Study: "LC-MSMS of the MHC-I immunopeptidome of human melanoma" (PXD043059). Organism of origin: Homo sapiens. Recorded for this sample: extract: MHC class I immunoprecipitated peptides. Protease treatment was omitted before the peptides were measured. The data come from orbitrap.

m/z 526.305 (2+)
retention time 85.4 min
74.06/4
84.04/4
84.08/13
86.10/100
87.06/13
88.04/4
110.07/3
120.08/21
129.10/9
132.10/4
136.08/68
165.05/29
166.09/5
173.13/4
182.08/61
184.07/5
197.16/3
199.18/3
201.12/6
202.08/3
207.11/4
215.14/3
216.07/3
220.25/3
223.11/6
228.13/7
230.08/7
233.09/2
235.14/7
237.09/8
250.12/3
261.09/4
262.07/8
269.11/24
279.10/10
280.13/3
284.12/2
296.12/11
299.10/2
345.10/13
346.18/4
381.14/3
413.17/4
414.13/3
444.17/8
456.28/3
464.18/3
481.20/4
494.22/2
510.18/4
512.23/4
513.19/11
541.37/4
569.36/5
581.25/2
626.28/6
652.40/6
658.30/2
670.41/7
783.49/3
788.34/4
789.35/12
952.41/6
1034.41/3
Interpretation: KVDLITLSY
Confidence: secure, 99%
Alternative assignments: none found
Calculated monoisotopic mass: 1050.5961 Da
Bonds covered: 5 of 8
Taxon: Homo sapiens
Measured neutral mass: 1050.595 Da
Annotated peaks: 74.06 (immonium T), 84.08 (immonium K-NH3), 86.10 (immonium L/I), 88.04 (immonium D), 136.08 (immonium Y), 173.13 (LS-CO internal), 182.08 (y1), 201.12 (LS internal), 215.14 (IT internal), 269.11 (y2), 456.28 (b4), 541.37 (a5), 569.36 (b5), 652.40 (b6-H2O), 670.41 (b6), 783.49 (b7)